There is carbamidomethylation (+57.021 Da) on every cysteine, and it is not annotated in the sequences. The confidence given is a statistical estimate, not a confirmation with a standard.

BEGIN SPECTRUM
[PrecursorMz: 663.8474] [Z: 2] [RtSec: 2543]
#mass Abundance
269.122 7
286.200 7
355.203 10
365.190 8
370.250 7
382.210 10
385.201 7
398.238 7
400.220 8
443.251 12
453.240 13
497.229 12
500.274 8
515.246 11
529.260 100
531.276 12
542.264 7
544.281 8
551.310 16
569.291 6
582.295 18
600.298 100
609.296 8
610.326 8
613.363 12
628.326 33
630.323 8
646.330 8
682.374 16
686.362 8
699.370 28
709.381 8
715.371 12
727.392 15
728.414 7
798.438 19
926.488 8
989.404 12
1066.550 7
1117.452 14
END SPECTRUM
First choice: GQTLDIVAPNGLE
Confidence in the match: 75%
Runners-up: GQTLDLVAPNGLE (25%)
Mass alone cannot separate the I and L versions.
Assignments, taking the likeliest candidate: b3-H2O at 269.122, b4-H2O at 382.210, b4 at 400.220, internal-TLDI at 443.251, b5-H2O at 497.229, b5 at 515.246, y5 at 529.260, y6-H2O at 582.295, y6 at 600.298, b6-H2O at 610.326, b6 at 628.326, y7 at 699.370, b7-H2O at 709.381, b7 at 727.392, b8 at 798.438, b11 at 1066.550

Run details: Species sampled: Caulobacter vibrioides NA1000. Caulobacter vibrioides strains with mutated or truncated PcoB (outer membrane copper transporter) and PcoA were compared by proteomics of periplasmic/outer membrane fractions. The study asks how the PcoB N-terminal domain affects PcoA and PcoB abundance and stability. Sample conditions: strain: NA1000; medium: PYE. Protease for the digest: trypsin. The mass spectrometer was timsTOF Pro.